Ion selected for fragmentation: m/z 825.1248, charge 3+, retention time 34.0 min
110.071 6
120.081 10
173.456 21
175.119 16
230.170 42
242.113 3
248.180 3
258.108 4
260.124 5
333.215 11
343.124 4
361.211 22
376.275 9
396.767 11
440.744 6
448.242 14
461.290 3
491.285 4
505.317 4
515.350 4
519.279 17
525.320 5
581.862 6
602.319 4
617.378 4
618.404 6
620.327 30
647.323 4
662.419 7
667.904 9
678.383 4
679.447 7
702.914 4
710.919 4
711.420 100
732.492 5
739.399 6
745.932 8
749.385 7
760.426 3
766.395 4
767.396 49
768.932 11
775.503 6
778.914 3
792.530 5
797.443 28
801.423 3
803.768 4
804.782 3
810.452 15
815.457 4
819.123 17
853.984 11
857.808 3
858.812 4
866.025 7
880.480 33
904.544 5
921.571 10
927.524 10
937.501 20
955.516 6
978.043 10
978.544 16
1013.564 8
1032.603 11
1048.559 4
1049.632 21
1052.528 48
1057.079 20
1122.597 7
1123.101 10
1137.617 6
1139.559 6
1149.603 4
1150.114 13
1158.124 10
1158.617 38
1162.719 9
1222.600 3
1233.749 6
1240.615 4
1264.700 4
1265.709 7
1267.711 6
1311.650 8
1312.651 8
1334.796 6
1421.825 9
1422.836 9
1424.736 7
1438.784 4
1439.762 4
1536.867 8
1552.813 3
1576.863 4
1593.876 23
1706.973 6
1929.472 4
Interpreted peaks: immonium F at 120.08; y(1) at 175.12; whole tag at 230.17; internal SAT-H2O at 242.11; internal QE at 258.11; internal SAT at 260.12; a(1) at 333.22; b(1) at 361.21; y(4)++ at 396.77; b(2) at 448.24; y(5)++ at 461.29; a(3) at 491.29; y(2)-NH3 at 515.35; b(3) at 519.28; y(6)++ at 525.32; y(7)++ at 581.86; b(4)-H2O at 602.32; y(8)++ at 617.38; b(4) at 620.33; y(3)-NH3 at 662.42; y(9)++ at 667.90; y(3) at 679.45; y(10)-NH3++ at 702.91; y(10)++ at 711.42; a(5) at 739.40; b(5)-H2O at 749.39; y(11)-NH3++ at 760.43; b(5) at 767.40; y(11)++ at 768.93; y(4)-NH3 at 775.50; y(4) at 792.53; y(12)++ at 797.44; parent-H2O+++ at 819.12; y(13)++ at 853.98; b(6) at 880.48; y(5)-NH3 at 904.54; y(5) at 921.57; y(14)++ at 927.52; b(7) at 937.50; y(15)++ at 978.04; y(15)++ iso1 at 978.54; y(16)++ at 1013.56; y(6)-NH3 at 1032.60; y(17)-NH3++ at 1048.56; y(6) at 1049.63; b(8) at 1052.53; y(17)++ at 1057.08; b(9) at 1139.56; b(17)++ at 1150.11; y(7) at 1162.72; b(10)-H2O at 1222.60; y(8) at 1233.75; b(10) at 1240.62; b(11) at 1311.65; b(11) iso1 at 1312.65; y(9) at 1334.80; y(10) at 1421.83; y(10) iso1 at 1422.84; b(12) at 1424.74; y(11) at 1536.87; y(12)-NH3 at 1576.86; y(12) at 1593.88; y(13) at 1706.97
Putative IDs:
1) (+229.16)-MSATFIGN(+0.98)STAIQELFK(+229.16)R [99%]
PTMs: a TMT 6/10/11-plex tag on the N-terminus, deamidation on N8 and a TMT 6/10/11-plex tag on K17 | Calculated mass: 2472.3452 Da | Precursor error: +3.0 ppm | Intensity explained: 77% | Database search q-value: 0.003 | Neutral mass: 2472.353 Da | Residues whose order the peaks leave open: F16-K17

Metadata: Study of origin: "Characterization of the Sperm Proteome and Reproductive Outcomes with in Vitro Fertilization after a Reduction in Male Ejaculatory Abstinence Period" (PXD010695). Sample organism: Homo sapiens. Experimental condition: material: sperm from semen; clinical group: normal. The protease used was trypsin. MS/MS on Orbitrap Fusion, fragmentation by HCD.